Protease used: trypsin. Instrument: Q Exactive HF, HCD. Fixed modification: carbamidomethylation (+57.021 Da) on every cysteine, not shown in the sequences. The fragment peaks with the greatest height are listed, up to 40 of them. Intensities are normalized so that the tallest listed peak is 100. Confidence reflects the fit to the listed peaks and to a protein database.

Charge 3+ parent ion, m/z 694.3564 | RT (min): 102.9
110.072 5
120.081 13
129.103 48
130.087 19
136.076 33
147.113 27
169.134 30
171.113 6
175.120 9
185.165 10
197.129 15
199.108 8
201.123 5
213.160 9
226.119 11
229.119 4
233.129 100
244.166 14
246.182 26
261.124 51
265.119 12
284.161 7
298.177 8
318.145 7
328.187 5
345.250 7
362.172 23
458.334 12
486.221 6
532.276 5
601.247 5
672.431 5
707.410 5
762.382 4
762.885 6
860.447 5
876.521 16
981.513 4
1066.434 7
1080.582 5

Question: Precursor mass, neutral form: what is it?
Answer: M = (m/z − 1.00728) × 3 = 2080.047 Da.

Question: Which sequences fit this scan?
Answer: PYTPVSSDDDKGFVDLVVK (high)

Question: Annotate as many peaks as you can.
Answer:
mz,ion
147.113,y1
246.182,y2
345.250,y3
458.334,y4
672.431,y6
876.521,y8
762.382,y14++
860.447,y16++
261.124,b2
362.172,b3
129.103,y1-H2O
130.087,y1-NH3
233.129,a2
169.134,internal PV-CO
171.113,internal TP-CO
185.165,internal LV-CO
197.129,internal PV
199.108,internal TP
201.123,internal DL-CO
213.160,internal LV
229.119,internal DL
265.119,internal YT
284.161,internal PVS
298.177,internal TPV
328.187,internal VDL
486.221,internal PVSSD
601.247,internal PVSSDD
120.081,imm F
136.076,imm Y
762.885,y14++ M+1

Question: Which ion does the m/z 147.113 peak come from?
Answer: m/z 147.113 is assigned as y1, that is, the last residue (K), charge 1+.

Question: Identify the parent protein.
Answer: NADH-cytochrome b5 reductase 3 (Cyb5r3, Q9DCN2), residues 93 to 111.

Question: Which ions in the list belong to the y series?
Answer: y1, y2, y3, y4, y6, y8, y14 and y16.

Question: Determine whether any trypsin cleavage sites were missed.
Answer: 1 left uncut: after K11.